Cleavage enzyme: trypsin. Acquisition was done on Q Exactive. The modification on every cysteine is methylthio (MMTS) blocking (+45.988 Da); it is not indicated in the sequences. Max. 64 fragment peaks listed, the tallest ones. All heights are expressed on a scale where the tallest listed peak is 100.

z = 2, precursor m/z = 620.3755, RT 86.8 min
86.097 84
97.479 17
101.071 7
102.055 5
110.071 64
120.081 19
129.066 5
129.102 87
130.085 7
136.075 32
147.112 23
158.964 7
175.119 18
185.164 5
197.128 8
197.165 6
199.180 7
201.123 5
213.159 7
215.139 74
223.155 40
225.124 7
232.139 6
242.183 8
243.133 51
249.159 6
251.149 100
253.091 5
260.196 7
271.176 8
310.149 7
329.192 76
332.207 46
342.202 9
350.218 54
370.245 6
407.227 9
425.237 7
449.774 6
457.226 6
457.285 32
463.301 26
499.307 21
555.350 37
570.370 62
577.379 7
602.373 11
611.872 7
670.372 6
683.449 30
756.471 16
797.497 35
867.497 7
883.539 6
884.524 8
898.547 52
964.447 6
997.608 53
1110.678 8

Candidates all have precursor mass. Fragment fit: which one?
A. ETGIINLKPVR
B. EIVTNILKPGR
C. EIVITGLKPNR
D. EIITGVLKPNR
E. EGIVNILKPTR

It is B, EIVTNILKPGR. Matches (b and y ions) = 2 for A, 15 for B, 8 for C, 6 for D and 2 for E.

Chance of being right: 0.99
Identified fragments:
imm. L/I	86.097
a1	102.055
y1	175.119
int IV-CO	185.164
int VT	201.123
int IV	213.159
a2	215.139
b2-H2O	225.124
y2	232.139
int LK	242.183
b2	243.133
y3	329.192
b3	342.202
b4-H2O	425.237
y8^2	449.774
y4	457.285
y9^2	499.307
y5	570.370
b6	670.372
y6	683.449
y7	797.497
y8	898.547
y9	997.608
y10	1110.678